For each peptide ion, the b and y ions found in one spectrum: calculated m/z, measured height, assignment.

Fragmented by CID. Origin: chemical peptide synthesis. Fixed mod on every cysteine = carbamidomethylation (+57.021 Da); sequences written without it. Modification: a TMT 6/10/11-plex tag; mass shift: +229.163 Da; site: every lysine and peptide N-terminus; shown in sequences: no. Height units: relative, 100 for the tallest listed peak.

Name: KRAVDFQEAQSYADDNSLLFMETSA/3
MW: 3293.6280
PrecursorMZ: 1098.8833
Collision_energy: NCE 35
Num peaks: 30
407.787 2 b3++
457.321 1 b4++
514.834 19 b5++
538.218 2 y5
588.369 2 b6++
652.398 7 b7++
685.286 3 y6
716.919 13 b8++
752.438 9 b9++
798.370 2 y7
816.467 16 b10++
859.983 13 b11++
941.515 20 b12++
977.033 25 b13++
998.486 2 y9
1028.662 19 b5
1034.547 62 b14++
1149.082 13 b16++
1175.730 1 b6
1192.598 13 b17++
1227.556 1 y11
1249.140 48 b18++
1305.682 100 b19++
1379.216 60 b20++
1413.620 2 y13
1432.831 2 b8
1444.736 12 b21++
1509.258 26 b22++
1559.781 2 b23++
1663.716 1 y15

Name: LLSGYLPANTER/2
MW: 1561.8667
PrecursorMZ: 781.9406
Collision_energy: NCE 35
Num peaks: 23
304.162 2 y2
343.254 52 b1
344.175 4 y6++
405.209 3 y3
456.338 45 b2
519.252 4 y4
543.370 29 b3
590.289 3 y5
600.392 19 b4
610.817 2 y11++
687.342 69 y6
763.455 61 b5
800.426 20 y7
876.539 100 b6
963.489 15 y8
973.592 2 b7
1020.511 46 y9
1044.629 13 b8
1107.543 84 y10
1158.672 9 b9
1220.627 79 y11
1259.720 3 b10
1388.762 24 b11

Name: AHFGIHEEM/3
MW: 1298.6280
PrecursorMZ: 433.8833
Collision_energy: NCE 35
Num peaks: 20
150.058 18 y1
219.637 15 b2++
273.105 3 y4++
279.101 6 y2
293.171 9 b3++
301.207 12 b1
321.682 9 b4++
378.224 32 b5++
408.144 6 y3
438.266 21 b2
446.753 41 b6++
511.274 76 b7++
545.202 6 y4
575.796 100 b8++
585.335 15 b3
642.356 3 b4
658.286 3 y5
715.308 15 y6
755.440 15 b5
862.376 6 y7

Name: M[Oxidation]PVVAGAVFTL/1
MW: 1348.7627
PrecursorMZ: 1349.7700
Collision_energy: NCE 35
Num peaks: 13
377.206 2 b1
573.327 10 b3
607.345 1 y6
672.395 27 b4
678.382 3 y7
743.432 28 b5
777.451 1 y8
800.454 12 b6
871.491 48 b7
970.559 100 b8
973.572 27 y10
1117.628 79 b9
1218.675 74 b10

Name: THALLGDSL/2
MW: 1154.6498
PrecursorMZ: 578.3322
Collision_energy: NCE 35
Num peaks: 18
219.134 4 y2
326.703 25 b4++
331.218 1 b1
334.161 4 y3
383.245 23 b5++
391.182 2 y4
411.755 13 b6++
468.277 12 b2
469.269 100 b7++
504.266 59 y5
512.785 59 b8++
539.314 19 b3
617.350 5 y6
652.398 40 b4
688.388 3 y7
765.482 39 b5
822.503 7 b6
937.530 6 b7

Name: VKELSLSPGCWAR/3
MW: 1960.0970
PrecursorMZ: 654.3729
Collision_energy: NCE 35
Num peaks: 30
329.239 11 b1
343.752 19 b2++
373.674 8 y6++
408.273 76 b3++
417.190 3 y7++
432.235 5 y3
464.815 46 b4++
473.732 38 y8++
508.331 73 b5++
564.873 57 b6++
592.266 8 y4
608.389 100 b7++
638.311 8 y11++
685.426 16 b9++
686.497 11 b2
746.340 65 y6
765.442 35 b10++
815.539 8 b3
816.940 24 y12++
833.372 43 y7
858.481 14 b11++
894.000 27 b12++
928.623 3 b4
946.456 22 y8
1015.655 5 b5
1033.488 30 y9
1128.739 3 b6
1146.572 14 y10
1215.771 8 b7
1275.615 5 y11

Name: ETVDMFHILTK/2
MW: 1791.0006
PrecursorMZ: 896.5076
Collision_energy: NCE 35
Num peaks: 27
359.213 13 b1
376.276 21 y1
460.260 11 b2
477.323 27 y2
545.265 7 b7++
559.329 11 b3
559.833 1 y7++
590.407 60 y3
601.807 2 b8++
658.350 2 b9++
666.881 1 y9++
674.356 100 b4
703.492 35 y4
708.873 1 b10++
717.405 7 y10++
805.396 27 b5
840.550 45 y5
952.465 42 b6
987.619 22 y6
1089.524 50 b7
1118.659 69 y7
1202.608 38 b8
1233.686 25 y8
1315.692 20 b9
1332.755 8 y9
1416.740 5 b10
1433.802 14 y10

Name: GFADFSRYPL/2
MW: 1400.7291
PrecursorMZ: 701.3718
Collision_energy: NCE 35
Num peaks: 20
229.155 6 y2
287.192 3 b1
392.218 4 y3
434.260 7 b2
449.227 4 y7++
484.745 2 y8++
505.297 44 b3
548.319 6 y4
558.280 6 y9++
587.298 32 b8++
620.324 100 b4
635.351 73 y5
767.393 10 b5
782.420 83 y6
854.425 6 b6
897.446 8 y7
968.484 9 y8
1010.526 4 b7
1115.552 5 y9
1173.589 6 b8